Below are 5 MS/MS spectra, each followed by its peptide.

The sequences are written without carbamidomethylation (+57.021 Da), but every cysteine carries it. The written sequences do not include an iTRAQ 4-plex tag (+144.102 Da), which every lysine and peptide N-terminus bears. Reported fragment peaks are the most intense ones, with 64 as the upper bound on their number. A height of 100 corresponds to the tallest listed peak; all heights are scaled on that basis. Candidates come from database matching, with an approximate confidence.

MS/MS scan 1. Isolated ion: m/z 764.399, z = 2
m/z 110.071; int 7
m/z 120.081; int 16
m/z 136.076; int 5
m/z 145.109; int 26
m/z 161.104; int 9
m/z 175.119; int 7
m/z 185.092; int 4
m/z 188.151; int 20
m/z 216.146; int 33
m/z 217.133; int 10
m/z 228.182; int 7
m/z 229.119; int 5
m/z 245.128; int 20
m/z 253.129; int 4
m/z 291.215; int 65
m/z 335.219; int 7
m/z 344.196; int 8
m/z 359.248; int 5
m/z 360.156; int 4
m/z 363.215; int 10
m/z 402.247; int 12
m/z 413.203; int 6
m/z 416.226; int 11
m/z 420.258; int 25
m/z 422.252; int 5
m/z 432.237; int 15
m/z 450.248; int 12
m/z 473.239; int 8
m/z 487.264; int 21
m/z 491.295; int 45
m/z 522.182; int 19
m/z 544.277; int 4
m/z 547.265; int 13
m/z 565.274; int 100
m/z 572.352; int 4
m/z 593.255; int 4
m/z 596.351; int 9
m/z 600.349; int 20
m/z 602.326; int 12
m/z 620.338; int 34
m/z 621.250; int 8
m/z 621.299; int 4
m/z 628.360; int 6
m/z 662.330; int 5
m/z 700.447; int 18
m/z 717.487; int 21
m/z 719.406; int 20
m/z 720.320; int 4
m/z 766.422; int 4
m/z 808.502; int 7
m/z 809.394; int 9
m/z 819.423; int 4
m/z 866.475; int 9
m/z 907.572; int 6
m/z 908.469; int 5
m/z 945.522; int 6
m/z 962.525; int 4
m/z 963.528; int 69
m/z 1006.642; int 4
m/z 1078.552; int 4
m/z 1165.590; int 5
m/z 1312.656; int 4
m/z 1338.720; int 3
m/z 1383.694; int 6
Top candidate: AFSDPFVEAEK (prob. 0.99)
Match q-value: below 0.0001
Residues the ladder does not order: none
Marked peaks:
m/z 110.071; int 7; ann ?
m/z 120.081; int 16; ann F immonium
m/z 136.076; int 5; ann ?
m/z 145.109; int 26; ann intact tag
m/z 161.104; int 9; ann ?
m/z 175.119; int 7; ann ?
m/z 185.092; int 4; ann ?
m/z 188.151; int 20; ann a1
m/z 216.146; int 33; ann b1
m/z 217.133; int 10; ann int PF-CO
m/z 228.182; int 7; ann ?
m/z 229.119; int 5; ann int VE
m/z 245.128; int 20; ann int PF
m/z 253.129; int 4; ann ?
m/z 291.215; int 65; ann y1
m/z 335.219; int 7; ann a2
m/z 344.196; int 8; ann int PFV
m/z 359.248; int 5; ann ?
m/z 360.156; int 4; ann int DPF
m/z 363.215; int 10; ann b2
m/z 402.247; int 12; ann y2-H2O
m/z 413.203; int 6; ann ?
m/z 416.226; int 11; ann ?
m/z 420.258; int 25; ann y2
m/z 422.252; int 5; ann a3
m/z 432.237; int 15; ann b3-H2O
m/z 450.248; int 12; ann b3
m/z 473.239; int 8; ann int PFVE
m/z 487.264; int 21; ann ?
m/z 491.295; int 45; ann y3
m/z 522.182; int 19; ann ?
m/z 544.277; int 4; ann int PFVEA
m/z 547.265; int 13; ann b4-H2O
m/z 565.274; int 100; ann b4
m/z 572.352; int 4; ann ?
m/z 593.255; int 4; ann ?
m/z 596.351; int 9; ann ?
m/z 600.349; int 20; ann ?
m/z 602.326; int 12; ann y4-H2O
m/z 620.338; int 34; ann y4
m/z 621.250; int 8; ann ?
m/z 621.299; int 4; ann ?
m/z 628.360; int 6; ann ?
m/z 662.330; int 5; ann b5
m/z 700.447; int 18; ann ?
m/z 717.487; int 21; ann ?
m/z 719.406; int 20; ann y5
m/z 720.320; int 4; ann ?
m/z 766.422; int 4; ann ?
m/z 808.502; int 7; ann ?
m/z 809.394; int 9; ann b6
m/z 819.423; int 4; ann ?
m/z 866.475; int 9; ann y6
m/z 907.572; int 6; ann ?
m/z 908.469; int 5; ann b7
m/z 945.522; int 6; ann y7-H2O
m/z 962.525; int 4; ann ?
m/z 963.528; int 69; ann y7
m/z 1006.642; int 4; ann ?
m/z 1078.552; int 4; ann y8
m/z 1165.590; int 5; ann y9
m/z 1312.656; int 4; ann y10
m/z 1338.720; int 3; ann ?
m/z 1383.694; int 6; ann ?

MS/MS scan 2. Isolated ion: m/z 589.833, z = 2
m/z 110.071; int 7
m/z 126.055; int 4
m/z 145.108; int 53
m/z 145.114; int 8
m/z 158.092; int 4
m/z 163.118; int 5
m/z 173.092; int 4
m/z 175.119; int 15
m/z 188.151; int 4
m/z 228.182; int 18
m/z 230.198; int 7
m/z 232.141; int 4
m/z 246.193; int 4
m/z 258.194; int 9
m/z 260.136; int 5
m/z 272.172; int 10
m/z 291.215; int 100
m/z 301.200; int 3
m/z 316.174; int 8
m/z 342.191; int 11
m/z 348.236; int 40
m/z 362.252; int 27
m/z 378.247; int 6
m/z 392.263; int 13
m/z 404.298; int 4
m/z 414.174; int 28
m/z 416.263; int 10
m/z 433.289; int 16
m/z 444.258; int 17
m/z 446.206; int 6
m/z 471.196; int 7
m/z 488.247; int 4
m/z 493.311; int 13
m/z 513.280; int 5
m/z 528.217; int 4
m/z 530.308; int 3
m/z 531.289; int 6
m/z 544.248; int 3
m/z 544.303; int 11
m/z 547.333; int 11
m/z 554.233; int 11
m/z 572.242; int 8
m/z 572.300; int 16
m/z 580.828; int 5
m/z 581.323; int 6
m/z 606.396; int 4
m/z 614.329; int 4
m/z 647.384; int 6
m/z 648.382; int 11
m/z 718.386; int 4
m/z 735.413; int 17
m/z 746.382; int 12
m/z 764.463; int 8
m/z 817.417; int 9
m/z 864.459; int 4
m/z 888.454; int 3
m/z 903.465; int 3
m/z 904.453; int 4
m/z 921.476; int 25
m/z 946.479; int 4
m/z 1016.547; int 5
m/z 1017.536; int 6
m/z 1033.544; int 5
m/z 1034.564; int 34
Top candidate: LGESTNAAK (prob. 0.99)
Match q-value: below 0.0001
Residues the ladder does not order: none
Marked peaks:
m/z 110.071; int 7; ann ?
m/z 126.055; int 4; ann ?
m/z 145.108; int 53; ann intact tag
m/z 145.114; int 8; ann ?
m/z 158.092; int 4; ann ?
m/z 163.118; int 5; ann ?
m/z 173.092; int 4; ann ?
m/z 175.119; int 15; ann ?
m/z 188.151; int 4; ann ?
m/z 228.182; int 18; ann ?
m/z 230.198; int 7; ann a1
m/z 232.141; int 4; ann ?
m/z 246.193; int 4; ann ?
m/z 258.194; int 9; ann b1
m/z 260.136; int 5; ann ?
m/z 272.172; int 10; ann ?
m/z 291.215; int 100; ann y1
m/z 301.200; int 3; ann ?
m/z 316.174; int 8; ann ?
m/z 342.191; int 11; ann ?
m/z 348.236; int 40; ann ?
m/z 362.252; int 27; ann y2
m/z 378.247; int 6; ann ?
m/z 392.263; int 13; ann ?
m/z 404.298; int 4; ann ?
m/z 414.174; int 28; ann ?
m/z 416.263; int 10; ann a3
m/z 433.289; int 16; ann y3
m/z 444.258; int 17; ann b3
m/z 446.206; int 6; ann ?
m/z 471.196; int 7; ann ?
m/z 488.247; int 4; ann ?
m/z 493.311; int 13; ann ?
m/z 513.280; int 5; ann b4-H2O
m/z 528.217; int 4; ann ?
m/z 530.308; int 3; ann y4-NH3
m/z 531.289; int 6; ann b4
m/z 544.248; int 3; ann ?
m/z 544.303; int 11; ann ?
m/z 547.333; int 11; ann y4
m/z 554.233; int 11; ann ?
m/z 572.242; int 8; ann ?
m/z 572.300; int 16; ann ?
m/z 580.828; int 5; ann precursor-H2O^2
m/z 581.323; int 6; ann precursor-NH3^2
m/z 606.396; int 4; ann ?
m/z 614.329; int 4; ann b5-H2O
m/z 647.384; int 6; ann ?
m/z 648.382; int 11; ann y5
m/z 718.386; int 4; ann y6-NH3
m/z 735.413; int 17; ann y6
m/z 746.382; int 12; ann b6
m/z 764.463; int 8; ann ?
m/z 817.417; int 9; ann b7
m/z 864.459; int 4; ann y7
m/z 888.454; int 3; ann b8
m/z 903.465; int 3; ann y8-H2O
m/z 904.453; int 4; ann y8-NH3
m/z 921.476; int 25; ann y8
m/z 946.479; int 4; ann ?
m/z 1016.547; int 5; ann ?
m/z 1017.536; int 6; ann ?
m/z 1033.544; int 5; ann ?
m/z 1034.564; int 34; ann ?

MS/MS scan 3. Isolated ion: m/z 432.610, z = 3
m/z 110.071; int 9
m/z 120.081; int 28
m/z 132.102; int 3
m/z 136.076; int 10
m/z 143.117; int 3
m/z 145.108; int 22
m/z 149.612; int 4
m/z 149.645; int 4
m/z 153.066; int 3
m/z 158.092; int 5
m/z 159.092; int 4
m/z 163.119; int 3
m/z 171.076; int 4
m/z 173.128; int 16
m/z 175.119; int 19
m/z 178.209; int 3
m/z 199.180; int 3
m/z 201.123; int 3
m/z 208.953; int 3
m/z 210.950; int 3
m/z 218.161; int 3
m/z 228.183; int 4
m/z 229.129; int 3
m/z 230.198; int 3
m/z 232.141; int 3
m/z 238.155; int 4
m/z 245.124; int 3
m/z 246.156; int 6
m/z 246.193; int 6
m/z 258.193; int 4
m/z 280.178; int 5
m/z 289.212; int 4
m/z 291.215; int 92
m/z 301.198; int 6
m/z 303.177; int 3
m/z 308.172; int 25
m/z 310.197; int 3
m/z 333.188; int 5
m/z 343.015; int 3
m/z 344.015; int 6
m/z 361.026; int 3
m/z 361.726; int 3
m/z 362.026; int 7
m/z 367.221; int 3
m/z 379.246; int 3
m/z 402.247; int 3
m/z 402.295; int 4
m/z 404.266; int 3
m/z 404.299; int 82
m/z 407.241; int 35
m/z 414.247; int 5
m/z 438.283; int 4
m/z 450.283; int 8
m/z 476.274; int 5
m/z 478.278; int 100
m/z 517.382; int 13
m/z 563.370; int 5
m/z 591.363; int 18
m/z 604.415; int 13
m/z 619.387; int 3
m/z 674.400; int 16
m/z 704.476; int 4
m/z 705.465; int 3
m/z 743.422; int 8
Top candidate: YVALTSLLK (prob. 0.99)
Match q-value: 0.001
Residues the ladder does not order: none
Marked peaks:
m/z 110.071; int 9; ann ?
m/z 120.081; int 28; ann ?
m/z 132.102; int 3; ann ?
m/z 136.076; int 10; ann Y immonium
m/z 143.117; int 3; ann ?
m/z 145.108; int 22; ann intact tag
m/z 149.612; int 4; ann ?
m/z 149.645; int 4; ann ?
m/z 153.066; int 3; ann ?
m/z 158.092; int 5; ann ?
m/z 159.092; int 4; ann ?
m/z 163.119; int 3; ann ?
m/z 171.076; int 4; ann ?
m/z 173.128; int 16; ann int SL-CO
m/z 175.119; int 19; ann ?
m/z 178.209; int 3; ann ?
m/z 199.180; int 3; ann ?
m/z 201.123; int 3; ann int SL
m/z 208.953; int 3; ann ?
m/z 210.950; int 3; ann ?
m/z 218.161; int 3; ann ?
m/z 228.183; int 4; ann ?
m/z 229.129; int 3; ann ?
m/z 230.198; int 3; ann ?
m/z 232.141; int 3; ann ?
m/z 238.155; int 4; ann ?
m/z 245.124; int 3; ann ?
m/z 246.156; int 6; ann ?
m/z 246.193; int 6; ann ?
m/z 258.193; int 4; ann ?
m/z 280.178; int 5; ann a1
m/z 289.212; int 4; ann ?
m/z 291.215; int 92; ann y1
m/z 301.198; int 6; ann ?
m/z 303.177; int 3; ann ?
m/z 308.172; int 25; ann b1
m/z 310.197; int 3; ann ?
m/z 333.188; int 5; ann ?
m/z 343.015; int 3; ann ?
m/z 344.015; int 6; ann ?
m/z 361.026; int 3; ann ?
m/z 361.726; int 3; ann ?
m/z 362.026; int 7; ann ?
m/z 367.221; int 3; ann ?
m/z 379.246; int 3; ann a2
m/z 402.247; int 3; ann ?
m/z 402.295; int 4; ann ?
m/z 404.266; int 3; ann ?
m/z 404.299; int 82; ann y2
m/z 407.241; int 35; ann b2
m/z 414.247; int 5; ann ?
m/z 438.283; int 4; ann ?
m/z 450.283; int 8; ann a3
m/z 476.274; int 5; ann ?
m/z 478.278; int 100; ann b3
m/z 517.382; int 13; ann y3
m/z 563.370; int 5; ann a4
m/z 591.363; int 18; ann b4
m/z 604.415; int 13; ann y4
m/z 619.387; int 3; ann ?
m/z 674.400; int 16; ann b5-H2O
m/z 704.476; int 4; ann ?
m/z 705.465; int 3; ann y5
m/z 743.422; int 8; ann ?

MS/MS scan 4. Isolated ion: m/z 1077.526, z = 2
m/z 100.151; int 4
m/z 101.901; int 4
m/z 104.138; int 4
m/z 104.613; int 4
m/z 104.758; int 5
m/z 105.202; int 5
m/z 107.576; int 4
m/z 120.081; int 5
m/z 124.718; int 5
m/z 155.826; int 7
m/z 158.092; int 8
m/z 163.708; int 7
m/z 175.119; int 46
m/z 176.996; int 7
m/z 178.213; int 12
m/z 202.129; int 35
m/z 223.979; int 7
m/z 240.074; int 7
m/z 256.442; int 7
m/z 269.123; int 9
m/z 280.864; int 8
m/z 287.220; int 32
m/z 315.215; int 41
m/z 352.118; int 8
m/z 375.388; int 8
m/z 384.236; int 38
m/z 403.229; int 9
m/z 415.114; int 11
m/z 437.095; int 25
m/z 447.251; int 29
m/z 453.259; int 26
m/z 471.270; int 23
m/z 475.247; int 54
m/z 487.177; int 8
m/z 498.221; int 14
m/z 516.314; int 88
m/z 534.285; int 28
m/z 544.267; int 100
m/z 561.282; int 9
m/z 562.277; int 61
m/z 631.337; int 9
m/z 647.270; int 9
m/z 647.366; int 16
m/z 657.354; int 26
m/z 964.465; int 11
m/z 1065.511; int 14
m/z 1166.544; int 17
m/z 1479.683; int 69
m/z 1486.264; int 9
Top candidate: GLCSLPSETTMMADIVER (prob. 0.99)
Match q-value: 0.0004
Residues the ladder does not order: P6-E8, M11-A13, V16-E17
Marked peaks:
m/z 100.151; int 4; ann ?
m/z 101.901; int 4; ann ?
m/z 104.138; int 4; ann ?
m/z 104.613; int 4; ann ?
m/z 104.758; int 5; ann ?
m/z 105.202; int 5; ann ?
m/z 107.576; int 4; ann ?
m/z 120.081; int 5; ann ?
m/z 124.718; int 5; ann ?
m/z 155.826; int 7; ann ?
m/z 158.092; int 8; ann y1-NH3
m/z 163.708; int 7; ann ?
m/z 175.119; int 46; ann y1
m/z 176.996; int 7; ann ?
m/z 178.213; int 12; ann ?
m/z 202.129; int 35; ann b1
m/z 223.979; int 7; ann ?
m/z 240.074; int 7; ann ?
m/z 256.442; int 7; ann ?
m/z 269.123; int 9; ann ?
m/z 280.864; int 8; ann ?
m/z 287.220; int 32; ann a2
m/z 315.215; int 41; ann b2
m/z 352.118; int 8; ann ?
m/z 375.388; int 8; ann ?
m/z 384.236; int 38; ann ?
m/z 403.229; int 9; ann y3
m/z 415.114; int 11; ann ?
m/z 437.095; int 25; ann ?
m/z 447.251; int 29; ann a3
m/z 453.259; int 26; ann ?
m/z 471.270; int 23; ann ?
m/z 475.247; int 54; ann b3
m/z 487.177; int 8; ann ?
m/z 498.221; int 14; ann ?
m/z 516.314; int 88; ann y4
m/z 534.285; int 28; ann a4
m/z 544.267; int 100; ann b4-H2O
m/z 561.282; int 9; ann ?
m/z 562.277; int 61; ann b4
m/z 631.337; int 9; ann y5
m/z 647.270; int 9; ann int PSETTM
m/z 647.366; int 16; ann ?
m/z 657.354; int 26; ann b5-H2O
m/z 964.465; int 11; ann y8
m/z 1065.511; int 14; ann y9
m/z 1166.544; int 17; ann y10
m/z 1479.683; int 69; ann y13
m/z 1486.264; int 9; ann ?

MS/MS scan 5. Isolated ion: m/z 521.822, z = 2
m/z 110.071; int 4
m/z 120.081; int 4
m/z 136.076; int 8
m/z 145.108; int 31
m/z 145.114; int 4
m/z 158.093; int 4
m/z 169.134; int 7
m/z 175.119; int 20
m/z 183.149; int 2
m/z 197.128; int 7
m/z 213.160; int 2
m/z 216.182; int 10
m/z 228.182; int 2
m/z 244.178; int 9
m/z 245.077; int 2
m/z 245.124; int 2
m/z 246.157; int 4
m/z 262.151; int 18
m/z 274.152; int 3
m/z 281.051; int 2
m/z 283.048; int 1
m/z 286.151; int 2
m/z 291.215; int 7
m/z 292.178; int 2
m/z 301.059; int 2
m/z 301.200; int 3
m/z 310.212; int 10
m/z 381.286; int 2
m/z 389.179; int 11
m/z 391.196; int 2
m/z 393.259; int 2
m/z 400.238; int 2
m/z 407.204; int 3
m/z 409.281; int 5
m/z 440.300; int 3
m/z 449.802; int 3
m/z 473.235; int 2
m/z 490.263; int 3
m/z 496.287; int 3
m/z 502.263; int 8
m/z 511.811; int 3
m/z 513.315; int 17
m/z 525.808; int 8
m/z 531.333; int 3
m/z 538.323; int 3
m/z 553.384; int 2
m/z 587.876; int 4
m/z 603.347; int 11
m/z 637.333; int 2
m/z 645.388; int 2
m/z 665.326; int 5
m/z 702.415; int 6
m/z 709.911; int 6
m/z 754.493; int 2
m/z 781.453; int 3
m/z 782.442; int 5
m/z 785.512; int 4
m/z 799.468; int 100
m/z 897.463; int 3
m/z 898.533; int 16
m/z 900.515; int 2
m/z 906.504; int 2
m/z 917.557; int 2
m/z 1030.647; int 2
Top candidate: VPVLVESR (prob. 0.99)
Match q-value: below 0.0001
Residues the ladder does not order: none
Marked peaks:
m/z 110.071; int 4; ann ?
m/z 120.081; int 4; ann ?
m/z 136.076; int 8; ann ?
m/z 145.108; int 31; ann intact tag
m/z 145.114; int 4; ann ?
m/z 158.093; int 4; ann y1-NH3
m/z 169.134; int 7; ann int PV-CO
m/z 175.119; int 20; ann y1
m/z 183.149; int 2; ann ?
m/z 197.128; int 7; ann int PV
m/z 213.160; int 2; ann int VL
m/z 216.182; int 10; ann a1
m/z 228.182; int 2; ann ?
m/z 244.178; int 9; ann b1
m/z 245.077; int 2; ann ?
m/z 245.124; int 2; ann y2-NH3
m/z 246.157; int 4; ann ?
m/z 262.151; int 18; ann y2
m/z 274.152; int 3; ann ?
m/z 281.051; int 2; ann ?
m/z 283.048; int 1; ann ?
m/z 286.151; int 2; ann ?
m/z 291.215; int 7; ann ?
m/z 292.178; int 2; ann ?
m/z 301.059; int 2; ann ?
m/z 301.200; int 3; ann ?
m/z 310.212; int 10; ann int PVL
m/z 381.286; int 2; ann ?
m/z 389.179; int 11; ann ?
m/z 391.196; int 2; ann y3
m/z 393.259; int 2; ann ?
m/z 400.238; int 2; ann y7^2
m/z 407.204; int 3; ann ?
m/z 409.281; int 5; ann int PVLV
m/z 440.300; int 3; ann b3
m/z 449.802; int 3; ann ?
m/z 473.235; int 2; ann y4-NH3
m/z 490.263; int 3; ann y4
m/z 496.287; int 3; ann ?
m/z 502.263; int 8; ann ?
m/z 511.811; int 3; ann ?
m/z 513.315; int 17; ann precursor-NH3^2
m/z 525.808; int 8; ann ?
m/z 531.333; int 3; ann ?
m/z 538.323; int 3; ann int PVLVE
m/z 553.384; int 2; ann b4
m/z 587.876; int 4; ann ?
m/z 603.347; int 11; ann y5
m/z 637.333; int 2; ann ?
m/z 645.388; int 2; ann ?
m/z 665.326; int 5; ann ?
m/z 702.415; int 6; ann y6
m/z 709.911; int 6; ann ?
m/z 754.493; int 2; ann ?
m/z 781.453; int 3; ann y7-H2O
m/z 782.442; int 5; ann y7-NH3
m/z 785.512; int 4; ann ?
m/z 799.468; int 100; ann y7
m/z 897.463; int 3; ann ?
m/z 898.533; int 16; ann ?
m/z 900.515; int 2; ann ?
m/z 906.504; int 2; ann ?
m/z 917.557; int 2; ann ?
m/z 1030.647; int 2; ann ?

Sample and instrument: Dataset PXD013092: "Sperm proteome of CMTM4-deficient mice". The sample analysed here came from Mus musculus. Sample conditions: material: sperm; itraq mix: Cmtm4 knockout and wild type. The enzyme used for digestion was trypsin. Run on Q Exactive.